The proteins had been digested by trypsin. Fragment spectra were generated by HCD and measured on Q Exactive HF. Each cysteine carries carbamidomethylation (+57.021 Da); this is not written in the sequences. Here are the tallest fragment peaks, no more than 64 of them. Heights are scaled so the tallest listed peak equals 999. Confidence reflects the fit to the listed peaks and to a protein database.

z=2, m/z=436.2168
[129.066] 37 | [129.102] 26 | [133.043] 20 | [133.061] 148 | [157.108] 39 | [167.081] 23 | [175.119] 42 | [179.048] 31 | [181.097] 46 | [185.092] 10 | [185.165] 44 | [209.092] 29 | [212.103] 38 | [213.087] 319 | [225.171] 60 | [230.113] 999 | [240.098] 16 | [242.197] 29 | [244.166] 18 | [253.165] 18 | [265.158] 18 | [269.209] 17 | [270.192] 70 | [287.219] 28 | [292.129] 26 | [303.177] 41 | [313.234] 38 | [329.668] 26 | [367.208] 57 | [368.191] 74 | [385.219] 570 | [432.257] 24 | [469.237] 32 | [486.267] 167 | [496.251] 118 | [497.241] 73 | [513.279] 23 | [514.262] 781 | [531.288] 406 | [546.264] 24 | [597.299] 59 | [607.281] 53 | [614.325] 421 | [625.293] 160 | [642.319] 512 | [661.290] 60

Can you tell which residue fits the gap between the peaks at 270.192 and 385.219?
They sit 115.027 apart, and that matches aspartate (D) (residue mass 115.027).

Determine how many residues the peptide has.
It contains 7 residues.

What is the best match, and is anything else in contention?
RLDEQPN, very strong, 98%

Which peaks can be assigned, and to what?
| m/z | ion |
|---|---|
| 230.11 | y2 |
| 514.26 | b4 |
| 385.22 | b3 |
| 642.32 | b5 |
| 614.33 | a5 |
| 213.09 | y2-NH3 |
| 486.27 | a4 |
| 625.29 | b5-NH3 |
| 133.06 | y1 |
| 496.25 | b4-H2O |
| 368.19 | b3-NH3 |
| 270.19 | b2 |
| 367.21 | b3-H2O |
| 212.10 | y2-H2O |
| 242.20 | a2 |
| 253.17 | b2-NH3 |

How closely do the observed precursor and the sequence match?
By calculation the m/z is 436.2170, which means an error of -0.6 ppm.